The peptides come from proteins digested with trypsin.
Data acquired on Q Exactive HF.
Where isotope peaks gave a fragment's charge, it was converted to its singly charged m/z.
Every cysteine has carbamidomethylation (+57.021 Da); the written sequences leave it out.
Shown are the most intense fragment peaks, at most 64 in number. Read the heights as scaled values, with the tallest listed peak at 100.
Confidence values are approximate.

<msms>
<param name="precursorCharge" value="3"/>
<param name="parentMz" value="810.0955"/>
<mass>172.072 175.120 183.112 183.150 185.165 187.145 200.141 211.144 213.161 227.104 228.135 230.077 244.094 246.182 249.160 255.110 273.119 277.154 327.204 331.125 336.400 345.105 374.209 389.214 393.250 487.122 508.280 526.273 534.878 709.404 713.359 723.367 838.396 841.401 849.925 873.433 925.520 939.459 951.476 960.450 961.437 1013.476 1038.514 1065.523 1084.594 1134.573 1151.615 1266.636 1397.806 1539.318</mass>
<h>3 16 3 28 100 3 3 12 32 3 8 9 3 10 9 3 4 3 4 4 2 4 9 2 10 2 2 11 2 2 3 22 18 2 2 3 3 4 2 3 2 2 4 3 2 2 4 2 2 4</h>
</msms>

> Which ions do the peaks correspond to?
  246.182 y2
  393.250 y3
  508.280 y4
  723.367 y7
  838.396 y8
  951.476 y9
  1065.523 y10
  213.161 b2
  327.204 b3
  925.520 b8
  1151.615 b10
  1134.573 b10-NH3
  185.165 a2
  200.141 LN-CO internal
  227.104 PE internal
  228.135 LN internal
  230.077 ND internal
  244.094 GAD internal
  331.125 DSGA internal
  345.105 NDD internal

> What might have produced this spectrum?
IVNDDVLRPEVLNLDSGADFVK
P(correct): 99%
Alternatives: none close

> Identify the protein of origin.
Phosphoacetylglucosamine mutase (SMACR_05188, A0A8S8ZSI7), residues 245 to 266.

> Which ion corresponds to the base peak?
That peak, m/z 185.165, is a2: the first 2 residues (IV), charge 1+, minus CO.

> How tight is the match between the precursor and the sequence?
The m/z should be 810.0955 in theory, so the error is 0.0 ppm.

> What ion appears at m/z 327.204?
The peak at m/z 327.204 is the ion b3, which here means the first 3 residues (IVN), charge 1+.